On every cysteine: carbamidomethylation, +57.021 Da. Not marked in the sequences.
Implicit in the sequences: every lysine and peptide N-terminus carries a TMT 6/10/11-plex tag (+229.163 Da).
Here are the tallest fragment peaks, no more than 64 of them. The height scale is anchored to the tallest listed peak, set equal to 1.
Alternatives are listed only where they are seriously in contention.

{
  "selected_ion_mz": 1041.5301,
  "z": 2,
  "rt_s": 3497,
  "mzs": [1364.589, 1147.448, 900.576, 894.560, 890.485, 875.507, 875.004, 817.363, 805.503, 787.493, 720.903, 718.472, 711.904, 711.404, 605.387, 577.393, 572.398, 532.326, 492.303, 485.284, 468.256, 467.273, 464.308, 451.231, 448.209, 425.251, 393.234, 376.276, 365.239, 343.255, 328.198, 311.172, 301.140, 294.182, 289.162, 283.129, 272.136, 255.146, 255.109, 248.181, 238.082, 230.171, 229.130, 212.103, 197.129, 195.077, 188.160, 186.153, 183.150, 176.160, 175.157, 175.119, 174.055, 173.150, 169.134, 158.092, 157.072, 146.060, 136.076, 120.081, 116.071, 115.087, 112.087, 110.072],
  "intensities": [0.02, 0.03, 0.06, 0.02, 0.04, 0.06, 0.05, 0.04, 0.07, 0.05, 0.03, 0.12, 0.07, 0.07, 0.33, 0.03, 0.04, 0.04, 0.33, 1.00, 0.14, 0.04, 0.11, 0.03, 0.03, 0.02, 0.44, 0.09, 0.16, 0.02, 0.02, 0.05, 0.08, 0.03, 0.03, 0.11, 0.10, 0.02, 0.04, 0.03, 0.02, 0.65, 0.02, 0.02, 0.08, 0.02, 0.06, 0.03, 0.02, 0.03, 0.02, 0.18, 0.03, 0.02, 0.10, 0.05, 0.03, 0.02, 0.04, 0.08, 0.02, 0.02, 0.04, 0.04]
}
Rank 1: YVLLSIW(+31.99)EGCDPVNR
Conf.: fairly confident, 90%
Alternative assignments: none
Formula: C90[13C]4H145N22[15N]O28S; Mass error: +0.1 ppm; Intensity explained: 75%; Organism: Mus musculus; Precursor neutral mass: 2081.046 Da
Peaks accounted for:
112.087  immonium R-NH3
136.076  immonium Y
158.092  y1-NH3
169.134  int. PV-CO
175.119  y1
197.129  int. PV
230.171  cleaved tag
272.136  y2-NH3
289.162  y2
311.172  int. PVN
365.239  a1
393.234  b1
464.308  a2
467.273  y4-H2O
468.256  y4-NH3
485.284  y4
492.303  b2
577.393  a3
605.387  b3
718.472  b4
787.493  b5-H2O
805.503  b5
817.363  y7
900.576  b6-H2O
1147.448  y9-NH3
1364.589  y11

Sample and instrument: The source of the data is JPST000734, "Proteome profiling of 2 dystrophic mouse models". Sample source (organism): Mus musculus. Recorded for this sample: strain: C57BL/6 background; material: tibialis anterior muscle; health: mixed: healthy and Duchenne muscular dystrophy models; multiplexed genotypes: wild type, mdx, mdx52 (3 mice each); fraction: IEF fraction 41. Protease used: trypsin. Instrument: Q Exactive, HCD.